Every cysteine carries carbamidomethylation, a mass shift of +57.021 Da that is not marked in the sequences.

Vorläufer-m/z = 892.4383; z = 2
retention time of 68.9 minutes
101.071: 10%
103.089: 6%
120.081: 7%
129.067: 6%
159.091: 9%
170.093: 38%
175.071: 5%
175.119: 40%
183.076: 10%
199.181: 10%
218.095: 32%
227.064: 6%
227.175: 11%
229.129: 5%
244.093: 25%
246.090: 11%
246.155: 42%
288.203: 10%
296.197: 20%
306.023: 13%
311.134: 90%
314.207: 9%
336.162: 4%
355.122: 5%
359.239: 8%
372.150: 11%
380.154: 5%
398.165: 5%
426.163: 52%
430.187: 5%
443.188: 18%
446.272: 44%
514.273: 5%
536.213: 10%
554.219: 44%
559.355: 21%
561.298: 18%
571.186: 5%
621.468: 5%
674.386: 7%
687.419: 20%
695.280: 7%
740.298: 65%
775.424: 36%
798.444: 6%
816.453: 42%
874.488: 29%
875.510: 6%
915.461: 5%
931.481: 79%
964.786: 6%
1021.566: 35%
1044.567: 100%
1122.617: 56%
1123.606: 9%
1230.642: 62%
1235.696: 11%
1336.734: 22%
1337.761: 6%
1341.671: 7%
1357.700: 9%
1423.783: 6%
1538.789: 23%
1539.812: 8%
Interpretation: (pyro)-QAQDQWLDEQLSIAR
Estimated confidence: 0.99
Bonds covered: 13 of 14
Protein match: Serine/threonine-protein phosphatase CPPED1 (CPPED1, Q9BRF8)
Protein positions: 179-193
Protein's organism: Homo sapiens
Observed mass: 1782.862 Da
Marked peaks: 101.071 (immonium Q); 159.091 (immonium W); 175.119 (y1); 183.076 (b2); 229.129 (y2-NH3); 244.093 (int(QD)); 246.155 (y2); 296.197 (int(LSI-H2O)); 311.134 (b3); 314.207 (int(LSI)); 359.239 (y3); 372.150 (int(QDQ)); 398.165 (a4); 426.163 (b4); 443.188 (int(AQDQ)); 446.272 (y4); 514.273 (y9-NH3++); 536.213 (b5-H2O); 554.219 (b5); 559.355 (y5); 687.419 (y6); 740.298 (b6); 798.444 (y7-H2O); 816.453 (y7); 931.481 (y8); 1044.567 (y9); 1230.642 (y10); 1341.671 (y11-NH3)

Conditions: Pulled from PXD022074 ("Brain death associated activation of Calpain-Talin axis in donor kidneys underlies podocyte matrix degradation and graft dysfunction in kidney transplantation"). The sample comes from Homo sapiens. Sample conditions: run type: fraction series; material: kidney cortex biopsy, pooled; fraction: gel slice 17. The proteins had been digested by trypsin. These spectra were measured on Q Exactive HF.